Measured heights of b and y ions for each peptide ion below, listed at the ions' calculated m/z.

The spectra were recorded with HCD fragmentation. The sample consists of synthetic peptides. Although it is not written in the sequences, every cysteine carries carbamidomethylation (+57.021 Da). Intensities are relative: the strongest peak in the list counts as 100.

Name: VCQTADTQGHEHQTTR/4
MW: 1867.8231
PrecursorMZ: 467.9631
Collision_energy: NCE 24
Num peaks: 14
260.1064 57 b2
398.8585 44 y10^3+
460.8799 18 y12^3+
483.2310 39 y8^2+
489.2126 39 b4
494.5624 26 y13^3+
505.2729 16 y4
537.2487 41 y14^3+
547.2603 21 y9^2+
590.5922 100 y15^3+
597.7842 59 y10^2+
655.2976 66 y11^2+
690.8162 28 y12^2+
741.3400 21 y13^2+

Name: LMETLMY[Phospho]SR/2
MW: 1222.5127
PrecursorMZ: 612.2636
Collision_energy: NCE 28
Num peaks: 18
175.1190 5 y1
245.1318 51 b2
262.1510 8 y2
318.6142 2 y4^2+
374.1744 14 b3
375.1562 7 y5^2+
425.6801 2 y6^2+
475.2221 11 b4
490.2014 2 y7^2+
505.1806 40 y3
555.7216 4 y8^2+
588.3062 3 b5
636.2211 100 y4
749.3052 62 y5
850.3528 92 y6
962.3763 12 b7
979.3954 83 y7
1110.4359 20 y8

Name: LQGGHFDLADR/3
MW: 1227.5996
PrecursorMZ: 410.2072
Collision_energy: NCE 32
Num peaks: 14
175.1190 62 y1
242.1499 7 b2
290.1459 10 y2
361.1830 25 y3
437.2143 41 y7^2+
465.7250 7 y8^2+
474.2671 59 y4
493.2518 3 b5
494.2358 29 y9^2+
558.2651 1 y10^2+
589.2940 72 y5
736.3624 100 y6
873.4213 5 y7
930.4428 3 y8